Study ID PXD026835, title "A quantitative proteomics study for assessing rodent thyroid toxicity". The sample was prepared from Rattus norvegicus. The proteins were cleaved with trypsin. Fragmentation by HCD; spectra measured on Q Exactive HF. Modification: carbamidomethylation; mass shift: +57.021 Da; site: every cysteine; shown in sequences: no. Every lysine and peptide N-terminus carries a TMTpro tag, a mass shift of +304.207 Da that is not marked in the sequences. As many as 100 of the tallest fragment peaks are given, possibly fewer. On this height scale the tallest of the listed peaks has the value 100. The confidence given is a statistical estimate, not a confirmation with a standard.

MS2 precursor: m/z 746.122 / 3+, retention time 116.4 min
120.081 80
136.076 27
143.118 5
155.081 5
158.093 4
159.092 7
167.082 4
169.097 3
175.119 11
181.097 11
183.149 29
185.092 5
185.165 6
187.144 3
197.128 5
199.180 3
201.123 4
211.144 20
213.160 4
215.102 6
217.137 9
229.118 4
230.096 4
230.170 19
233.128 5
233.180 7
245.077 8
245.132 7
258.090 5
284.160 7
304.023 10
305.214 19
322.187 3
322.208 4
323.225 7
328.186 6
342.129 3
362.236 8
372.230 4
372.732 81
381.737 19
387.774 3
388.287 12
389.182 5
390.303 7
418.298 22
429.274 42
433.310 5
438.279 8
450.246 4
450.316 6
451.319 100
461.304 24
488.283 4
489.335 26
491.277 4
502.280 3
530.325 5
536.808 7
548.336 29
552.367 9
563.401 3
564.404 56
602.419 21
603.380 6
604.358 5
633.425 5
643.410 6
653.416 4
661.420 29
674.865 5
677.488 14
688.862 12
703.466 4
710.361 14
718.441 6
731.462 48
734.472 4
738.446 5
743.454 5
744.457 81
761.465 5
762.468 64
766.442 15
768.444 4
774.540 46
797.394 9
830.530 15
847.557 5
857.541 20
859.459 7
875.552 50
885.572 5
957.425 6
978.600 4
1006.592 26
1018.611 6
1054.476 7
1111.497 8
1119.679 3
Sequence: GVSLTLMLVDEPLLK [very strong, 99%]
Modified residues: only the fixed ones; Calculated monoisotopic mass: 2235.3409 Da; Cleavages seen: 13 of 14; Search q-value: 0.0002; Organism: Rattus norvegicus; Measured neutral mass: 2235.344 Da; Residues the ladder does not order: D10-E11
Labelled peaks: 451.319 y1, 564.404 y2, 677.488 y3, 774.540 y4, 387.774 y4^2, 1018.611 y6, 362.236 b1, 461.304 b2, 548.336 b3, 661.420 b4, 762.468 b5, 875.552 b6, 1006.592 b7, 1119.679 b8, 885.572 y5-18, 530.325 b3-18, 643.410 b4-18, 744.457 b5-18, 857.541 b6-18, 433.310 a2, 633.425 a4, 734.472 a5, 847.557 a6, 978.600 a7, 183.149 internal PL-28, 185.165 internal LV-28, 201.123 internal SL, 211.144 internal PL, 213.160 internal LV, 215.102 internal VD, 217.137 internal LM-28, 245.077 internal DE, 245.132 internal LM, 328.186 internal LVD, 342.129 internal DEP, 305.214 cleaved tag